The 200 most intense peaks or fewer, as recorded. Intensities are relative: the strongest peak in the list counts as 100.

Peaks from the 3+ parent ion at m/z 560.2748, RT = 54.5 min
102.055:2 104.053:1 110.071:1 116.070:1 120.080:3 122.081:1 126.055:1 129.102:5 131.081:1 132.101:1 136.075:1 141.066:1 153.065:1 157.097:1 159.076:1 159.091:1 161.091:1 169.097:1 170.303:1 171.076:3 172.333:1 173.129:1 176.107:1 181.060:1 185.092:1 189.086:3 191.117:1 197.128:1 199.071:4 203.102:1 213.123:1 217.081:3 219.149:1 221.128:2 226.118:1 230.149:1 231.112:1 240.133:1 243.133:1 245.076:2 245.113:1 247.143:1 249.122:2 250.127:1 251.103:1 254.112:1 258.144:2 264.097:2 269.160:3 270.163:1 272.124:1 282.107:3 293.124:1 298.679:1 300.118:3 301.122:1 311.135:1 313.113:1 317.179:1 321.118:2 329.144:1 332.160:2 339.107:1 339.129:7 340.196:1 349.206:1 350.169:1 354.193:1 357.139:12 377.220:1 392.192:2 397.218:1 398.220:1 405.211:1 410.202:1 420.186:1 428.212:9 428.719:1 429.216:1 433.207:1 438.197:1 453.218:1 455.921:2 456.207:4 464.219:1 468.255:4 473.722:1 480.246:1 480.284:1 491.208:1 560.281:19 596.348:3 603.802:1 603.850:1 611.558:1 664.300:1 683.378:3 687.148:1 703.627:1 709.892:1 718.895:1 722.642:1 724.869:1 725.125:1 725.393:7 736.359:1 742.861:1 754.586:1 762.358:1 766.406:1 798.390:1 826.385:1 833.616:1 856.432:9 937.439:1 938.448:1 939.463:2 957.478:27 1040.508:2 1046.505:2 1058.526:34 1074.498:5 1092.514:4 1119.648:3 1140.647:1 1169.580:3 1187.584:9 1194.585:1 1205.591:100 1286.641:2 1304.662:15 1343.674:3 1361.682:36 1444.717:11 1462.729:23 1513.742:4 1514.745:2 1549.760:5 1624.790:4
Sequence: ESTGVFTTMEKAGAHL
Match confidence: 99%
Elemental formula: C72H115N19O25S | Calculated mass: 1677.8032 Da | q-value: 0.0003 | Order taken from the database: none
Peak annotations:
132.10 → y1 +L
269.16 → y2 +H
340.20 → y3 +A
397.22 → y4 +G
468.26 → y5 +A
596.35 → y6 +K
298.68 → y6++
725.39 → y7 +E
856.43 → y8 +M
428.72 → y8++
957.48 → y9 +T
1058.53 → y10 +T
1205.59 → y11 +F
1304.66 → y12 +V
1361.68 → y13 +G
1462.73 → y14 +T
1549.76 → y15 +S
217.08 → b2 +ES
354.19 → y7-H2O++
939.46 → y9-H2O
1040.51 → y10-H2O
1187.58 → y11-H2O
1286.64 → y12-H2O
1343.67 → y13-H2O
1444.72 → y14-H2O
199.07 → b2-H2O
300.12 → b3-H2O
357.14 → b4-H2O
456.21 → b5-H2O
102.06 → a1
189.09 → a2
129.10 → internal GV-CO
131.08 → internal TG-CO
141.07 → internal TG-H2O
157.10 → internal GV
159.08 → internal TG
185.09 → internal TT-H2O
203.10 → internal TT
219.15 → internal VF-CO
221.13 → internal FT-CO
230.15 → internal EK-CO
231.11 → internal FT-H2O
240.13 → internal EK-H2O
247.14 → internal VF
249.12 → internal FT
258.14 → internal EK
332.16 → internal FTT-H2O
350.17 → internal FTT
405.21 → internal TGVF
104.05 → immonium M
110.07 → immonium H
120.08 → immonium F
250.13 → internal FT isotope
270.16 → y2 isotope
301.12 → b3-H2O isotope
398.22 → y4 isotope

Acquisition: The material is from Bos taurus. The samples were not digested with a protease.